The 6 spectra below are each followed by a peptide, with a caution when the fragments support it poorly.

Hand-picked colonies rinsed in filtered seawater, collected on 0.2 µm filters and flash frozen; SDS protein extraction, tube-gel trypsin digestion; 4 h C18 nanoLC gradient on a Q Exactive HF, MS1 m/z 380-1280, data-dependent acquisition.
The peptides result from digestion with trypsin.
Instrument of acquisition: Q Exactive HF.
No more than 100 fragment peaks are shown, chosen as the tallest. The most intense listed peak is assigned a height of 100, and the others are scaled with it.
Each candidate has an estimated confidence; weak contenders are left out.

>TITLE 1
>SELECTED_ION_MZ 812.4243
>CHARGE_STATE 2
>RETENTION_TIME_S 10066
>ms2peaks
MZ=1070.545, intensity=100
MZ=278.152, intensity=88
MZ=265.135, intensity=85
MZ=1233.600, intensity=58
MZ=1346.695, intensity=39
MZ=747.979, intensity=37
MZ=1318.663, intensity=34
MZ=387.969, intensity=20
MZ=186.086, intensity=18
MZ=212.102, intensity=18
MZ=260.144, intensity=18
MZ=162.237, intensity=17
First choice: no confident match

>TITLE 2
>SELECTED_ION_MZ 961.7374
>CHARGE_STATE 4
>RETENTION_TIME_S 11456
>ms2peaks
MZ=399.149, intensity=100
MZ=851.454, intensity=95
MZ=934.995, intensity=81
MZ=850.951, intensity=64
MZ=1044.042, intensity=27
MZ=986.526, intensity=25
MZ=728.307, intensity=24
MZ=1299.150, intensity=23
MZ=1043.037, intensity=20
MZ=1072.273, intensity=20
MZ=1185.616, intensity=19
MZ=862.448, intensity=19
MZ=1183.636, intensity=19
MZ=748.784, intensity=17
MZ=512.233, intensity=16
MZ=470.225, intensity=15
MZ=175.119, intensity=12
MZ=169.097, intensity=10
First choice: no reliable match

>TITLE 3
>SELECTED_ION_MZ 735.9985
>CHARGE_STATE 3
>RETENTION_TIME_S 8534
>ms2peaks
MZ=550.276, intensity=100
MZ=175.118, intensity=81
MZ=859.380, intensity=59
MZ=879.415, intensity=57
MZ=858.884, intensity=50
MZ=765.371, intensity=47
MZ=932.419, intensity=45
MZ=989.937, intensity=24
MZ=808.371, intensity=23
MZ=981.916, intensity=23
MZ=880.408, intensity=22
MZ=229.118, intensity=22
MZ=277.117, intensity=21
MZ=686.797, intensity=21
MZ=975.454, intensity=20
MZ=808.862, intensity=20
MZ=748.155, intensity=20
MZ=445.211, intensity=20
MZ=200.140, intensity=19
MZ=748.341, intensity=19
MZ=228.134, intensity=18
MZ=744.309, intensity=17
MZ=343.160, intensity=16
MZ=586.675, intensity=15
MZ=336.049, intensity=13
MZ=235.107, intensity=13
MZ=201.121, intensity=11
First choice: GGLDFTKDDENINSQPFMR with a sodium ion in place of a proton (+21.982 Da); the site is not settled
Confidence: fairly high
What each peak is: 175.118 y1+ | 550.276 y4+ | 765.371 y6+ | 879.415 y7+ | 686.797 y11++ | 744.309 y12++ | 808.371 y13++ | 858.884 y14++ | 932.419 y15++ | 989.937 y16++ | 228.134 b3+ | 343.160 b4+ | 748.341 y6-NH3+ | 200.140 a3+ | 201.121 int. LD-CO | 229.118 int. LD | 859.380 y14++ M+1

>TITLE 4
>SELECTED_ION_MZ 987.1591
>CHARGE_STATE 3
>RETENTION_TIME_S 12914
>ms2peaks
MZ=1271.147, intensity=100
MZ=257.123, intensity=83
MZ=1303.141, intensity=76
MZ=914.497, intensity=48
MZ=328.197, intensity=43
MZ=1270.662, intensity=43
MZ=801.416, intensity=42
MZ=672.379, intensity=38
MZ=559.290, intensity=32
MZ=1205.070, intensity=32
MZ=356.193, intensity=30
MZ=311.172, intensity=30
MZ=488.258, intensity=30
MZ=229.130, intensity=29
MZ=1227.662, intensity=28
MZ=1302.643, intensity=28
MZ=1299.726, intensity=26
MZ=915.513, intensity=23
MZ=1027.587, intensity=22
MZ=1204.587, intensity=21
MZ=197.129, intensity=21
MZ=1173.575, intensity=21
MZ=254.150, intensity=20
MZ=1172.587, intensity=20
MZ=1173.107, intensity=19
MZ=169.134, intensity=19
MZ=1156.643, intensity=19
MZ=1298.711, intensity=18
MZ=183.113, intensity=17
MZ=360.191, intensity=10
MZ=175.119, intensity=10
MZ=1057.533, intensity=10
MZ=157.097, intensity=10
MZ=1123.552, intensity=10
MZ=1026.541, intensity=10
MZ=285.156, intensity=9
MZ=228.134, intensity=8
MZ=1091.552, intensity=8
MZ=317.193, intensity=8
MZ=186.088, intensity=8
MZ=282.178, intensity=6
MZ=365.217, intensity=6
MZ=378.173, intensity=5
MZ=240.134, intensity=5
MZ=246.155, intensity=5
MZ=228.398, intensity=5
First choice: VGAGAPVYMAAVM[Oxidation]EYLAAEILELAGNAAR plus a sodium ion in place of a proton (+21.982 Da), site not determined
Confidence: low
Other candidates: VGAGAPVYM[Oxidation]AAVMEYLAAEILELAGNAAR and a sodium ion in place of a proton (+21.982 Da), position not fixed by the fragments (very low)
What each peak is, taking the likeliest candidate: 175.119 y1+ | 246.155 y2+ | 317.193 y3+ | 488.258 y5+ | 559.290 y6+ | 672.379 y7+ | 801.416 y8+ | 914.497 y9+ | 1027.587 y10+ | 1156.643 y11+ | 1227.662 y12+ | 1298.711 y13+ | 1057.533 y20++ | 1204.587 y22++ | 1302.643 y24++ | 157.097 b2+ | 228.134 b3+ | 285.156 b4+ | 356.193 b5+ | 229.130 y2-NH3+ | 1172.587 y22-CH4SO++ | 328.197 a5+ | 169.134 int. PV-CO | 186.088 int. NA | 197.129 int. PV | 257.123 int. NAA | 360.191 int. PVY | 1303.141 y24++ M+1

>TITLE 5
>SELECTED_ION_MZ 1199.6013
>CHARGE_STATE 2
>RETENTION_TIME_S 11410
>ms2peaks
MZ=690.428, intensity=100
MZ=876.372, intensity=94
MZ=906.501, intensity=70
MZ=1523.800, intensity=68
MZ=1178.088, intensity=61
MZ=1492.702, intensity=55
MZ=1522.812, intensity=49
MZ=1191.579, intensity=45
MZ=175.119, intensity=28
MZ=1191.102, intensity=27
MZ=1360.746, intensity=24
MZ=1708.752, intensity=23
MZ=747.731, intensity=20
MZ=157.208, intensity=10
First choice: LTYYTPDYIPKDTDLLAAFR and a sodium ion in place of a proton (+21.982 Da), position not fixed by the fragments
Confidence: low
What each peak is: 175.119 y1+ | 690.428 y6+ | 906.501 y8+ | 1522.812 y13+ | 876.372 b7+ | 1492.702 b12+ | 1708.752 b14+

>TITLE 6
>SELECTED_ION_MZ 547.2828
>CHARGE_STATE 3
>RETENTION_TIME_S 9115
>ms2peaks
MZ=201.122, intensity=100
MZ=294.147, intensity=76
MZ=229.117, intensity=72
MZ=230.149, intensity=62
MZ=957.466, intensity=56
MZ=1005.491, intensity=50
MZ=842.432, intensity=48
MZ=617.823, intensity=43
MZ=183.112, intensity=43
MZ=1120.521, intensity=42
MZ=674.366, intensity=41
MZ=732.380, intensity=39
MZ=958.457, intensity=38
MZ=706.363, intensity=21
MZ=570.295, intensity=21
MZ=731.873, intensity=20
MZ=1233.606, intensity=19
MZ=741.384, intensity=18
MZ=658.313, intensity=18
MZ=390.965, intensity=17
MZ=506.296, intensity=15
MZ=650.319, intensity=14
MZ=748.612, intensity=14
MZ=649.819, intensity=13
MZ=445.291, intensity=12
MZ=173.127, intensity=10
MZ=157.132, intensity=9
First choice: no reliable match